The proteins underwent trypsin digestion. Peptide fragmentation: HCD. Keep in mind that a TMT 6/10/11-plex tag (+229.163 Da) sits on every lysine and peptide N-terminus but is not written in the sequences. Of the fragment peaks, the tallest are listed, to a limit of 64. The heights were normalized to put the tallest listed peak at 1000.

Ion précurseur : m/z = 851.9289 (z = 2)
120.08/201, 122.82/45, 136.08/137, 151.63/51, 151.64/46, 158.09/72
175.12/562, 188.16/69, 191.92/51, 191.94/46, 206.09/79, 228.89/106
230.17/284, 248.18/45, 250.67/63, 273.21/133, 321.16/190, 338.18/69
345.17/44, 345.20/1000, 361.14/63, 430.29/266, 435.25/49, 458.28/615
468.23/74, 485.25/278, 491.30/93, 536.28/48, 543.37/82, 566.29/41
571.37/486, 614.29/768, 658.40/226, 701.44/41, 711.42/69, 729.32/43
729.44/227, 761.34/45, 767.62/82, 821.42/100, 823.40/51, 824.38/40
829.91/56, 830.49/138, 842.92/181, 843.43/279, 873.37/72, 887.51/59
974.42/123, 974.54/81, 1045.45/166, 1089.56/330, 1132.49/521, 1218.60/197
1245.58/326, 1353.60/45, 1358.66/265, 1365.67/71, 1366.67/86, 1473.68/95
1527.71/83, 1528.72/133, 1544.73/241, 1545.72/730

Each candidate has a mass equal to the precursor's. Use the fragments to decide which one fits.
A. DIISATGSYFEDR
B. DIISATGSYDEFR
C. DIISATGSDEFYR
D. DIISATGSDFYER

DIISATGSDEFYR (C). Matches among the b and y ions: 17 for A, 17 for B, 21 for C and 19 for D.

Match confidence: very high
What each peak is: y1 = 175.12, y2 = 338.18, y3 = 485.25, y4 = 614.29, y5 = 729.32, y7 = 873.37, y8 = 974.42, y9 = 1045.45, y10 = 1132.49, y11 = 1245.58, y12 = 1358.66, b1 = 345.20, b2 = 458.28, b3 = 571.37, b4 = 658.40, b5 = 729.44, b7 = 887.51, b8 = 974.54, b9 = 1089.56, b10 = 1218.60, b11 = 1365.67, y1-NH3 = 158.09, y2-NH3 = 321.16, y3-NH3 = 468.23, b5-H2O = 711.42, a2 = 430.29, a3 = 543.37, a5 = 701.44, p-H2O(2+) = 842.92, int TGSD = 361.14, Imm-F = 120.08, Imm-Y = 136.08, tag ion = 230.17, p-H2O(2+) 13C = 843.43, b11 13C = 1366.67